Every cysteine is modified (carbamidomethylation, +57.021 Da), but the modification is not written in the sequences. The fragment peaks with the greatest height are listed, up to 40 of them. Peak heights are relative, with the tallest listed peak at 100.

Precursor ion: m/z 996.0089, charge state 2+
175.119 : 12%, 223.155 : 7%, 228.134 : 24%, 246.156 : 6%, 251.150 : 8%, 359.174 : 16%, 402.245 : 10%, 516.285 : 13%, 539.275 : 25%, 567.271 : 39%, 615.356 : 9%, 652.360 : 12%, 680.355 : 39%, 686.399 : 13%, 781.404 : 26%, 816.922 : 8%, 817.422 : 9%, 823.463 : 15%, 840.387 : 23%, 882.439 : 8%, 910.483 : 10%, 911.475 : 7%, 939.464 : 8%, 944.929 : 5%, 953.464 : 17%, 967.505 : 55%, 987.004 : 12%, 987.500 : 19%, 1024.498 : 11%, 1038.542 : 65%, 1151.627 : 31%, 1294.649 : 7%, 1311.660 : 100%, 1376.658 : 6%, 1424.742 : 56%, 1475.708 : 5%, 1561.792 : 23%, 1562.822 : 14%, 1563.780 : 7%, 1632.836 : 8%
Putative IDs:
1) INMAHLCIAGSHAVNGVAR - near certain, 99%
Modifications: only the fixed ones | Calculated monoisotopic mass: 1989.9989 Da | Precursor error: +2.2 ppm | Explained intensity: 92% | Neutral mass: 1990.003 Da
Explained peaks: y1 +R (175.119), y2 +A (246.156), y4 +GV (402.245), y5 +N (516.285), y6 +V (615.356), y7 +A (686.399), y9 +SH (910.483), y10 +G (967.505), y11 +A (1038.542), y12 +I (1151.627), y13 +C (1311.660), y14 +L (1424.742), y15 +H (1561.792), y15++ (781.404), y16 +A (1632.836), y16++ (816.922), y17++ +M (882.439), y18++ +N (939.464), b2 +IN (228.134), b3 +M (359.174), b5 +AH (567.271), b6 +L (680.355), b7 +C (840.387), b8 +I (953.464), b9 +A (1024.498), b13 (1376.658), a5 (539.275), a6 (652.360), precursor-H2O++ (987.004), precursor-NH3++ (987.500), int HL-CO (223.155), int HL (251.150), y16++ 13C (817.422)

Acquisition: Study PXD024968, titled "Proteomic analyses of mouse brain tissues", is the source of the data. organism=Mus musculus. Tissue proteins run briefly into an SDS-PAGE gel, single band excised, trypsin digested; label-free shotgun LC-MS/MS on a Q Exactive HF; Mascot search against mouse SwissProt. Protein cleavage by trypsin. Instrument used: Q Exactive HF. Fragmentation used: HCD.